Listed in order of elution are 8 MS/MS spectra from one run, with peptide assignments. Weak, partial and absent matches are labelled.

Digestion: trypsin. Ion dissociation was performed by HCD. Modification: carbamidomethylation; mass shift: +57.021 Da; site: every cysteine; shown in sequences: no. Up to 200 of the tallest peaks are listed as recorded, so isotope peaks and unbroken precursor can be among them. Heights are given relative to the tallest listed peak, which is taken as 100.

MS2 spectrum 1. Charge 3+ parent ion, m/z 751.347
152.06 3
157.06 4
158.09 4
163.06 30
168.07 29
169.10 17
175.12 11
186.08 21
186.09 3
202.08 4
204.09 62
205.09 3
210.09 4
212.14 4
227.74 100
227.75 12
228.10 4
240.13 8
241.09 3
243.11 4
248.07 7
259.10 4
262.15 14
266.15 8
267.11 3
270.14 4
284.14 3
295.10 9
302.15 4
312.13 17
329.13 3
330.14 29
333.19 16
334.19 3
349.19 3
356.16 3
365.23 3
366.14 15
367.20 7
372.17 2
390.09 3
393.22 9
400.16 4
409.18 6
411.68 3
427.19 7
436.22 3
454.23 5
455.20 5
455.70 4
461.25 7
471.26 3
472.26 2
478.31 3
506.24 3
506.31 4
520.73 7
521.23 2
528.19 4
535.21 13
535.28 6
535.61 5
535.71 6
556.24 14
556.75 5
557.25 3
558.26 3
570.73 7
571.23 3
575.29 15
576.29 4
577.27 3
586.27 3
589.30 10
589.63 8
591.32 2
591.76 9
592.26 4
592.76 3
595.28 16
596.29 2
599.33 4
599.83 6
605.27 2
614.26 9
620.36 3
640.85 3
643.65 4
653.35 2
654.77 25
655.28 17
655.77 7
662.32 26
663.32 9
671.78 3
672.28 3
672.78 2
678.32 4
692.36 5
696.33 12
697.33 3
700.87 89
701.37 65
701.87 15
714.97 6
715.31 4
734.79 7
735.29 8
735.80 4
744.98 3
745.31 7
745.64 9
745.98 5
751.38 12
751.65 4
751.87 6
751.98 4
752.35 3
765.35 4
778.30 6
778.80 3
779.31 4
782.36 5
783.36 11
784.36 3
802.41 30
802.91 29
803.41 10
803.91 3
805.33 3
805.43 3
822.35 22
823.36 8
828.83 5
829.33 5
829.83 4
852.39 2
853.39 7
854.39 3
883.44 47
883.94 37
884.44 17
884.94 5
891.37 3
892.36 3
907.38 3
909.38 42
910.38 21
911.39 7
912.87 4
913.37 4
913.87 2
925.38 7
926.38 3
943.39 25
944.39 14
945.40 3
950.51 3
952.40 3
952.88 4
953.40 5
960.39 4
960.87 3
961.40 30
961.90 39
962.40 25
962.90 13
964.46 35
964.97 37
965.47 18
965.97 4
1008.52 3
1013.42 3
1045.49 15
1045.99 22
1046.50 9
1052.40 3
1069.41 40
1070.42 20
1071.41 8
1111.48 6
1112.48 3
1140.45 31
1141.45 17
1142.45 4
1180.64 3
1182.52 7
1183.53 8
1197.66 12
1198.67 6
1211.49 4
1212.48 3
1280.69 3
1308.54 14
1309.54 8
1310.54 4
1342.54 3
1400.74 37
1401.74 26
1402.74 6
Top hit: VGVHIN[Glycan:HexNAc2Hex4]TTQTK
Certainty: 0.90
Alternative assignments: none in contention
Theoretical neutral mass: 2251.0214 Da
Ion assignments: ox HexNAc-2H2O = 168.07, ox HexNAc-H2O = 186.08, ox HexNAc = 204.09, ox HexNAc M+1 = 205.09, ox HexHexNAc = 366.14, b4 = 393.22, a5 = 478.31, b5 = 506.31, ox Hex2HexNAc = 528.19, Y2^3 = 535.28, Y2^3 M+1 = 535.61, Y3^3 = 589.30, Y3^3 M+1 = 589.63, Y0^2 = 599.33, y6 = 692.36, Y1^2 = 700.87, Y1^2 M+1 = 701.37, Y1^2 M+2 = 701.87, Y2^2 = 802.41, Y2^2 M+1 = 802.91, Y2^2 M+2 = 803.41, Y2^2 M+3 = 803.91, Y3^2 = 883.44, Y3^2 M+1 = 883.94, Y3^2 M+2 = 884.44, Y3^2 M+3 = 884.94, Y4^2 = 964.46, Y4^2 M+1 = 964.97, Y4^2 M+2 = 965.47, Y4^2 M+3 = 965.97, Y5^2 = 1045.49, Y5^2 M+1 = 1045.99, Y5^2 M+2 = 1046.50, Y0 = 1197.66, Y0 M+1 = 1198.67, Y1 = 1400.74, Y1 M+1 = 1401.74, Y1 M+2 = 1402.74

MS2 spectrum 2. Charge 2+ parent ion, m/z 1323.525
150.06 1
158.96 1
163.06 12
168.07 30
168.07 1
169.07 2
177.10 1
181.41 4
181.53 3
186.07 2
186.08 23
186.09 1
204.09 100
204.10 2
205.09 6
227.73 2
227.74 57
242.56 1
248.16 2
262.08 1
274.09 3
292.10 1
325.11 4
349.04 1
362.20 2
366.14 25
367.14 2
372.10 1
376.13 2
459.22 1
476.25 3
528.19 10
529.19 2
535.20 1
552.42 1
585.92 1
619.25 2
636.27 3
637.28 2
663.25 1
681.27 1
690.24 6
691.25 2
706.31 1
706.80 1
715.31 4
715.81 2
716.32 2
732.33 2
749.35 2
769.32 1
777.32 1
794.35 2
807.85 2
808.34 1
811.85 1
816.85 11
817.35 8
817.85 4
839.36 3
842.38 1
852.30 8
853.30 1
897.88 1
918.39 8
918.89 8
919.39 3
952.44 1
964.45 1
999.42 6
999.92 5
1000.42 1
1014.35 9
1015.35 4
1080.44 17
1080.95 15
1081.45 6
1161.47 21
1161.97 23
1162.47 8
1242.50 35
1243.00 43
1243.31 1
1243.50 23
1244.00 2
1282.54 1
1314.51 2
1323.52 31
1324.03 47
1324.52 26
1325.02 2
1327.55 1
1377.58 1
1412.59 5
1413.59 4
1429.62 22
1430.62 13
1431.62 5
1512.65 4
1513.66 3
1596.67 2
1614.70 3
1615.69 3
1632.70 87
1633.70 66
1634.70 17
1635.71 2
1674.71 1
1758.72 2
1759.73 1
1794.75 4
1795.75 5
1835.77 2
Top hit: FGTCSQLCNNTK carrying about 1216 Da of N-glycan of unsettled composition
Certainty: 0.90
Alternative assignments: none in contention
Ion assignments: ox HexNAc-2H2O = 168.07, ox HexNAc-2H2O M+1 = 169.07, a2 = 177.10, ox HexNAc-H2O = 186.08, ox HexNAc = 204.09, ox HexNAc M+1 = 205.09, y2 = 248.16, int TC = 262.08, y3 = 362.20, ox HexHexNAc = 366.14, ox HexHexNAc M+1 = 367.14, int CSQ = 376.13, y4 = 476.25, ox Hex2HexNAc = 528.19, ox Hex2HexNAc M+1 = 529.19, b5-H2O = 535.20, y5-NH3 = 619.25, y5 = 636.27, y5 M+1 = 637.28, b6-H2O = 663.25, b6 = 681.27, Y0^2 = 715.31, Y0^2 M+1 = 715.81, y6-NH3 = 732.33, y6 = 749.35, b7-NH3 = 777.32, b7 = 794.35, Y1^2 = 816.85, Y1^2 M+1 = 817.35, Y1^2 M+2 = 817.85, Y2^2 = 918.39, Y2^2 M+1 = 918.89, Y2^2 M+2 = 919.39, y8 = 964.45, Y3^2 = 999.42, Y3^2 M+1 = 999.92, Y3^2 M+2 = 1000.42, Y4^2 = 1080.44, Y4^2 M+1 = 1080.95, Y4^2 M+2 = 1081.45, Y5^2 = 1161.47, Y5^2 M+1 = 1161.97, Y5^2 M+2 = 1162.47, y11 = 1282.54, p^2 = 1323.52, p^2 M+1 = 1324.03, p^2 M+2 = 1324.52, p^2 M+3 = 1325.02, Y0 = 1429.62, Y0 M+1 = 1430.62, Y0 M+2 = 1431.62, Y1 = 1632.70, Y1 M+1 = 1633.70, Y1 M+2 = 1634.70, Y1 M+3 = 1635.71, Y2 = 1835.77

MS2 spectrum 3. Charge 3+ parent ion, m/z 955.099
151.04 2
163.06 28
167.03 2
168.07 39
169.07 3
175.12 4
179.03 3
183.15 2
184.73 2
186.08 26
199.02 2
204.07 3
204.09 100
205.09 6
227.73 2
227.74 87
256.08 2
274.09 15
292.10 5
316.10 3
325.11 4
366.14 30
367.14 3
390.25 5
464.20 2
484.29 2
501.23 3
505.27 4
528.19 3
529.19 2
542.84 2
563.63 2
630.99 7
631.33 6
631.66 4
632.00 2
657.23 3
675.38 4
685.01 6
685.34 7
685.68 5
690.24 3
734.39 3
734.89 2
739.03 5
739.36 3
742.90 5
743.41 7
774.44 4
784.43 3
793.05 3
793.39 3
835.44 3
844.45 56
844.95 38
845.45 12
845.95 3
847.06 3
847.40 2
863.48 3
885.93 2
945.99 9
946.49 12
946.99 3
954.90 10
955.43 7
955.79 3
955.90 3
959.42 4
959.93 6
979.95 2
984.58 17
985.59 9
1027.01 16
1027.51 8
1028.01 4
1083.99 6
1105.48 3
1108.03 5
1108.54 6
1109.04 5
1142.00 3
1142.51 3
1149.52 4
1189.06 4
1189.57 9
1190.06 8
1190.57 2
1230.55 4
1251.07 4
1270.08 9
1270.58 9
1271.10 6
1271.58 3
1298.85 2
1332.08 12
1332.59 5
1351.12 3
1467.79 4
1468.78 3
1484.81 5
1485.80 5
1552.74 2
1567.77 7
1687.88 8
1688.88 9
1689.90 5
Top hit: LNGTDPIVAVDSKR plus an N-glycan near 1378 Da; its composition is open
Certainty: 0.90
Alternative assignments: none in contention
Ion assignments: ox HexNAc-2H2O = 168.07, ox HexNAc-2H2O M+1 = 169.07, y1 = 175.12, ox HexNAc-H2O = 186.08, ox HexNAc = 204.09, ox HexNAc M+1 = 205.09, ox HexHexNAc = 366.14, ox HexHexNAc M+1 = 367.14, y3 = 390.25, b5 = 501.23, y4 = 505.27, ox Hex2HexNAc = 528.19, ox Hex2HexNAc M+1 = 529.19, Y2^3 = 630.99, Y2^3 M+1 = 631.33, Y2^3 M+2 = 631.66, Y2^3 M+3 = 632.00, y6 = 675.38, Y3^3 = 685.01, Y3^3 M+1 = 685.34, Y3^3 M+2 = 685.68, Y4^3 = 739.03, Y4^3 M+1 = 739.36, Y0^2 = 742.90, Y0^2 M+1 = 743.41, y7 = 774.44, Y5^3 = 793.05, Y5^3 M+1 = 793.39, Y1^2 = 844.45, Y1^2 M+1 = 844.95, Y1^2 M+2 = 845.45, Y1^2 M+3 = 845.95, Y2^2 = 945.99, Y2^2 M+1 = 946.49, Y2^2 M+2 = 946.99, y9 = 984.58, y9 M+1 = 985.59, Y3^2 = 1027.01, Y3^2 M+1 = 1027.51, Y3^2 M+2 = 1028.01, Y4^2 = 1108.03, Y4^2 M+1 = 1108.54, Y4^2 M+2 = 1109.04, Y5^2 = 1189.06, Y5^2 M+1 = 1189.57, Y5^2 M+2 = 1190.06, Y5^2 M+3 = 1190.57, Y0 = 1484.81, Y1 = 1687.88, Y1 M+1 = 1688.88, Y1 M+2 = 1689.90

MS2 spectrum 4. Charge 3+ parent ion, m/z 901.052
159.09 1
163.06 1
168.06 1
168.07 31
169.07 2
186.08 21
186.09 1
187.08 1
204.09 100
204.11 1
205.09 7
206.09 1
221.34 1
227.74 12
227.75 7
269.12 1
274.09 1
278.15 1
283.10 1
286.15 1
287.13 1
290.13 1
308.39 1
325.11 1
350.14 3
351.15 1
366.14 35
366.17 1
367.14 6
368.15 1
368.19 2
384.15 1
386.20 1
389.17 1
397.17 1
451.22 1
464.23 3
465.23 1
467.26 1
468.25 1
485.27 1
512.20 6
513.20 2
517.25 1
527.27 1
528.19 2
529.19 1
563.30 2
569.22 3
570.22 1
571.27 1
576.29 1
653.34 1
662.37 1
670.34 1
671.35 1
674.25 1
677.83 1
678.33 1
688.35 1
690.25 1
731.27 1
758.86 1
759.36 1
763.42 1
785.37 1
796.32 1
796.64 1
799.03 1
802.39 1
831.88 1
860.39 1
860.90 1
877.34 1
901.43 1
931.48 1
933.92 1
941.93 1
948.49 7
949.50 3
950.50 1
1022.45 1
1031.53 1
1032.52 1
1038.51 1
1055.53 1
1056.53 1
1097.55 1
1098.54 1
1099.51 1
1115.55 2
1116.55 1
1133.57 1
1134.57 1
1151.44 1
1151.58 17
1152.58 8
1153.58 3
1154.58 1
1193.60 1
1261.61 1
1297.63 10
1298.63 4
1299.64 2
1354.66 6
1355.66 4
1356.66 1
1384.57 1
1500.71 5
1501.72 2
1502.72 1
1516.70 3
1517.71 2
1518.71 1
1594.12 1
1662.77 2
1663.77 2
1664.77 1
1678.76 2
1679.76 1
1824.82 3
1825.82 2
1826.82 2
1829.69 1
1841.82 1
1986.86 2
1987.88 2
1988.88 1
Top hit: NATVVWMK carrying about 1753 Da of N-glycan of unsettled composition
Certainty: 0.90
Alternative assignments: none in contention
Ion assignments: ox HexNAc-2H2O = 168.07, ox HexNAc-2H2O M+1 = 169.07, ox HexNAc-H2O = 186.08, ox HexNAc-H2O M+1 = 187.08, ox HexNAc = 204.09, ox HexNAc M+1 = 205.09, ox HexNAc M+2 = 206.09, b3-H2O = 269.12, y2 = 278.15, int VW = 286.15, b3 = 287.13, ox HexHexNAc = 366.14, ox HexHexNAc M+1 = 367.14, ox HexHexNAc M+2 = 368.15, b4-H2O = 368.19, y3 = 464.23, y3 M+1 = 465.23, b5 = 485.27, ox HexHexNAcFuc = 512.20, ox HexHexNAcFuc M+1 = 513.20, ox Hex2HexNAc = 528.19, ox Hex2HexNAc M+1 = 529.19, y4 = 563.30, Y2^2 = 677.83, Y2^2 M+1 = 678.33, Y0 = 948.49, Y0 M+1 = 949.50, Y0 M+2 = 950.50, Y1 = 1151.58, Y1 M+1 = 1152.58, Y1 M+2 = 1153.58, Y1 M+3 = 1154.58, Y1+Fuc = 1297.63, Y1+Fuc M+1 = 1298.63, Y1+Fuc M+2 = 1299.64, Y2 = 1354.66, Y2 M+1 = 1355.66, Y2 M+2 = 1356.66, Y2+Fuc = 1500.71, Y2+Fuc M+1 = 1501.72, Y2+Fuc M+2 = 1502.72, Y3 = 1516.70, Y3 M+1 = 1517.71, Y3 M+2 = 1518.71, Y4 = 1678.76, Y4 M+1 = 1679.76

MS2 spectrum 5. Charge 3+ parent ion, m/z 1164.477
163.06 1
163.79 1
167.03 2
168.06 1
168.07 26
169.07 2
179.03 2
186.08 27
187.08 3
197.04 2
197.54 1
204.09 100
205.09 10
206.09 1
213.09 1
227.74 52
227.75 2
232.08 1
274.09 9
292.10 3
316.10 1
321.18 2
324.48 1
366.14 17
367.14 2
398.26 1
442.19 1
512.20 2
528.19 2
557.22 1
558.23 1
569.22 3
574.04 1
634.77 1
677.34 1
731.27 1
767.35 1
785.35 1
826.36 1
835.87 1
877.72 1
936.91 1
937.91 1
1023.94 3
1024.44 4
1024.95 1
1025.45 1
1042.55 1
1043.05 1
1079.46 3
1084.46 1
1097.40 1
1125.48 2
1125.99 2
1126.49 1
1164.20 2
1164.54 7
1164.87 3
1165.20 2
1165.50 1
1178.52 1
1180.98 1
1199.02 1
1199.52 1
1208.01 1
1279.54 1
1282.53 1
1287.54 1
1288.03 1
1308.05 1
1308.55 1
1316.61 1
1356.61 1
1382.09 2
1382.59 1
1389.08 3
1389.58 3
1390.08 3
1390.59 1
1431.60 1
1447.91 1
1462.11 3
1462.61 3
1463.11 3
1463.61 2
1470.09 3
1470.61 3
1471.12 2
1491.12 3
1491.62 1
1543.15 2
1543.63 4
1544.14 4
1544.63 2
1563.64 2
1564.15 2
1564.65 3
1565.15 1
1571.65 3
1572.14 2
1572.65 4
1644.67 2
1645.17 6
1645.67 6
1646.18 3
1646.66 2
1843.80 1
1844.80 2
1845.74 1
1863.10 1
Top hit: unknown

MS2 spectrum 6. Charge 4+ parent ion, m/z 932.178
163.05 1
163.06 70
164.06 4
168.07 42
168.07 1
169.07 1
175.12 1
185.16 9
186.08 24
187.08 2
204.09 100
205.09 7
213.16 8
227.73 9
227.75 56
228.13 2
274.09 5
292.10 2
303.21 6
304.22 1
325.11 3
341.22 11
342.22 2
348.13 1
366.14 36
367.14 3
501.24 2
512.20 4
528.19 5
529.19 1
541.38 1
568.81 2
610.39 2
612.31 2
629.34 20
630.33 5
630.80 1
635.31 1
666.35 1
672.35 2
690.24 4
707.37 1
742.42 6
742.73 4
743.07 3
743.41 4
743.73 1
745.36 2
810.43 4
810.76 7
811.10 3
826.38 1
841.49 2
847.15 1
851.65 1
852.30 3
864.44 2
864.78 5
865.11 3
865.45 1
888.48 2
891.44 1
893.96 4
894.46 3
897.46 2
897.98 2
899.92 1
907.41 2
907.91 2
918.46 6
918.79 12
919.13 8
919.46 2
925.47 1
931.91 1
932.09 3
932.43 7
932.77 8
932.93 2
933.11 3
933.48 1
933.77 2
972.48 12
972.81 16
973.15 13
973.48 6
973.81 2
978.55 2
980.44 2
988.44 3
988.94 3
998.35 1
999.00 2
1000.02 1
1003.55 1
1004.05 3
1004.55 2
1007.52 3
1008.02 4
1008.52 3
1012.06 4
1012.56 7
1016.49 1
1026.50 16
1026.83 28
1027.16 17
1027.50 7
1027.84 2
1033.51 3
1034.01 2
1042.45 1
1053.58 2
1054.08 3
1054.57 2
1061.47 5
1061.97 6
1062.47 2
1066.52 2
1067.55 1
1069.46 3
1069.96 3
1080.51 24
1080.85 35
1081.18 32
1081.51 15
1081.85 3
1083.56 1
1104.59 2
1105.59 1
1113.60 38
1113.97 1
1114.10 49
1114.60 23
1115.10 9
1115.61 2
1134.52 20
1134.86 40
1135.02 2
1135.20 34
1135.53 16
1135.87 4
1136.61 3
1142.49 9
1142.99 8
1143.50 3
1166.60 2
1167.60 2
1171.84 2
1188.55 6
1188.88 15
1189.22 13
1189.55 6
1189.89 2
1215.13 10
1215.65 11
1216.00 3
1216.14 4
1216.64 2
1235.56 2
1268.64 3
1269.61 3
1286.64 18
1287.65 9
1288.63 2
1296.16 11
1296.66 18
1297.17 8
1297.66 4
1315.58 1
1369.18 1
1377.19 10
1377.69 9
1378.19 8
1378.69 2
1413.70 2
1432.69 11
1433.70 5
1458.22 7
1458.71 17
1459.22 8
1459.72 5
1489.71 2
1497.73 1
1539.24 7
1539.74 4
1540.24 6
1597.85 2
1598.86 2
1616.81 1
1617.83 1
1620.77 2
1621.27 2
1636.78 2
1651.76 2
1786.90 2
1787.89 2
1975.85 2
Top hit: LVQVGIYNGTHVIPNDRK plus an N-glycan near 1703 Da; its composition is open
Certainty: 0.90
Alternative assignments: none in contention
Ion assignments: ox HexNAc-2H2O = 168.07, ox HexNAc-2H2O M+1 = 169.07, a2 = 185.16, ox HexNAc-H2O = 186.08, ox HexNAc-H2O M+1 = 187.08, ox HexNAc = 204.09, ox HexNAc M+1 = 205.09, b2 = 213.16, int VQ = 228.13, y2 = 303.21, y2 M+1 = 304.22, b3 = 341.22, b3 M+1 = 342.22, ox HexHexNAc = 366.14, ox HexHexNAc M+1 = 367.14, ox Hex2HexNAc = 528.19, ox Hex2HexNAc M+1 = 529.19, y10^2 = 568.81, b6 = 610.39, y5-NH3 = 612.31, y5 = 629.34, y5 M+1 = 630.33, y6 = 742.42, Y1^3 = 742.73, Y1^3 M+1 = 743.07, Y1^3 M+2 = 743.41, Y2^3 = 810.43, Y2^3 M+1 = 810.76, Y2^3 M+2 = 811.10, y7 = 841.49, Y3^3 = 864.44, Y3^3 M+1 = 864.78, Y3^3 M+2 = 865.11, Y3^3 M+3 = 865.45, y16-NH3^2 = 897.46, Y4^3 = 918.46, Y4^3 M+1 = 918.79, Y4^3 M+2 = 919.13, Y4^3 M+3 = 919.46, Y5^3 = 972.48, Y5^3 M+1 = 972.81, Y5^3 M+2 = 973.15, Y5^3 M+3 = 973.48, y8 = 978.55, Y0^2 = 1012.06, Y0^2 M+1 = 1012.56, Y1^2 = 1113.60, Y1^2 M+1 = 1114.10, Y1^2 M+2 = 1114.60, Y1^2 M+3 = 1115.10, y10 = 1136.61, Y2^2 = 1215.13, Y2^2 M+1 = 1215.65, Y2^2 M+2 = 1216.14, Y2^2 M+3 = 1216.64, Y3^2 = 1296.16, Y3^2 M+1 = 1296.66, Y3^2 M+2 = 1297.17, Y4^2 = 1377.19, Y4^2 M+1 = 1377.69, Y4^2 M+2 = 1378.19, Y4^2 M+3 = 1378.69, Y5^2 = 1458.22, Y5^2 M+1 = 1458.71, Y5^2 M+2 = 1459.22, Y5^2 M+3 = 1459.72

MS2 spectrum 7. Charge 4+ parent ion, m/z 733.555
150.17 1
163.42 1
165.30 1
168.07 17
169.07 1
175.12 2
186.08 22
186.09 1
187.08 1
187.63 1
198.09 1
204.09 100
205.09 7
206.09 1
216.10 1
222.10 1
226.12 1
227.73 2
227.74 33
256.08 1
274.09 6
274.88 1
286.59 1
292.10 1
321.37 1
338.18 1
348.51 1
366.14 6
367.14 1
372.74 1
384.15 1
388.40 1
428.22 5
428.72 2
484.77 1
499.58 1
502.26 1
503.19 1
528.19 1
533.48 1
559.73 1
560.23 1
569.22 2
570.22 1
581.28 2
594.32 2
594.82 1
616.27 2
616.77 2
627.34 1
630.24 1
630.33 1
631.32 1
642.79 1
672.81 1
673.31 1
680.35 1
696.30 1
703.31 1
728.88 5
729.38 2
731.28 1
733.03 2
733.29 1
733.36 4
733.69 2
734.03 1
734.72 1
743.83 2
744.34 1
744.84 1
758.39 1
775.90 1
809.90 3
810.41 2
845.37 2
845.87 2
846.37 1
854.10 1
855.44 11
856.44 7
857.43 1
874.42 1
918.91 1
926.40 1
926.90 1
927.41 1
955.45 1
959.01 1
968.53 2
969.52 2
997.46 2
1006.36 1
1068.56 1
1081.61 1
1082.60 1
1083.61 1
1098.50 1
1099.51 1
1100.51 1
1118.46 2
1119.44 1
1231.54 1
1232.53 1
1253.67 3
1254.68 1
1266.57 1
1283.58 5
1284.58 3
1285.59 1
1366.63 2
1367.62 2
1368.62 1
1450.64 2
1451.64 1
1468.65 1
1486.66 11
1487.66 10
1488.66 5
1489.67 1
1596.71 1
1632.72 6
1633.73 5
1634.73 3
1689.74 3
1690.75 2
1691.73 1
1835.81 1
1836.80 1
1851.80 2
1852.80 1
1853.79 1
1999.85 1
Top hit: NATGMEVGWYR, glycosylated (about 1648 Da of glycan, composition uncertain)
Certainty: 0.90
Alternative assignments: none in contention
Ion assignments: ox HexNAc-2H2O = 168.07, ox HexNAc-2H2O M+1 = 169.07, y1 = 175.12, ox HexNAc-H2O = 186.08, b2 = 186.09, ox HexNAc-H2O M+1 = 187.08, ox HexNAc = 204.09, ox HexNAc M+1 = 205.09, ox HexNAc M+2 = 206.09, y2 = 338.18, ox HexHexNAc = 366.14, ox HexHexNAc M+1 = 367.14, y4 = 581.28, y5 = 680.35, Y1^2 = 743.83, Y1^2 M+1 = 744.34, Y1^2 M+2 = 744.84, Y2^2 = 845.37, Y2^2 M+1 = 845.87, Y2^2 M+2 = 846.37, Y3^2 = 926.40, Y3^2 M+1 = 926.90, Y3^2 M+2 = 927.41, y8 = 997.46, y9 = 1098.50, y9 M+1 = 1099.51, y9 M+2 = 1100.51, Y0 = 1283.58, Y0 M+1 = 1284.58, Y0 M+2 = 1285.59, Y1 = 1486.66, Y1 M+1 = 1487.66, Y1 M+2 = 1488.66, Y1 M+3 = 1489.67, Y1+Fuc = 1632.72, Y1+Fuc M+1 = 1633.73, Y1+Fuc M+2 = 1634.73, Y2 = 1689.74, Y2 M+1 = 1690.75, Y2+Fuc = 1835.81, Y2+Fuc M+1 = 1836.80, Y3 = 1851.80, Y3 M+1 = 1852.80, Y3 M+2 = 1853.79

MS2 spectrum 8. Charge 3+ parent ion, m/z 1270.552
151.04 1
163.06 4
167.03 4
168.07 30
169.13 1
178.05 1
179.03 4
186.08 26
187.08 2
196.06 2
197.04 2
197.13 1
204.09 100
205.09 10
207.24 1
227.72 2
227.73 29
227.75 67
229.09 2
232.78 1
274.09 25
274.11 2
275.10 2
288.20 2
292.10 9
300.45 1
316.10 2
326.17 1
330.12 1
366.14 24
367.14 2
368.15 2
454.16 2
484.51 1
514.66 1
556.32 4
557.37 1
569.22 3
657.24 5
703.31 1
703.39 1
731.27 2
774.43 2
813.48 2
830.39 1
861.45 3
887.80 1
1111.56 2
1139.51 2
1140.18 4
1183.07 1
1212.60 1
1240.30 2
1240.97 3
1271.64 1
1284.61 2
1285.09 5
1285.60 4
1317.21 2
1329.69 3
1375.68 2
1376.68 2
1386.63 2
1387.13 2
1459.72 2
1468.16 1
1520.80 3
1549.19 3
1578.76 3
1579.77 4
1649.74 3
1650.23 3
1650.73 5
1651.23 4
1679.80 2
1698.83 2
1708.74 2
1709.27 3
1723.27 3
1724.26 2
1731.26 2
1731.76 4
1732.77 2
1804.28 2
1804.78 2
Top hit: NNMEITWTPMNATSAFGPNLR with an N-glycan of about 1445 Da, composition not settled
Certainty: 0.90
Alternative assignments: none in contention
Ion assignments: ox HexNAc-2H2O = 168.07, ox HexNAc-H2O = 186.08, ox HexNAc-H2O M+1 = 187.08, ox HexNAc = 204.09, ox HexNAc M+1 = 205.09, b2 = 229.09, y2 = 288.20, ox HexHexNAc = 366.14, ox HexHexNAc M+1 = 367.14, y5 = 556.32, b6 = 703.31, y6 = 703.39, y7 = 774.43, y8 = 861.45, Y0^2 = 1183.07, Y1^2 = 1284.61, y13 = 1375.68, y13 M+1 = 1376.68, y14-NH3 = 1459.72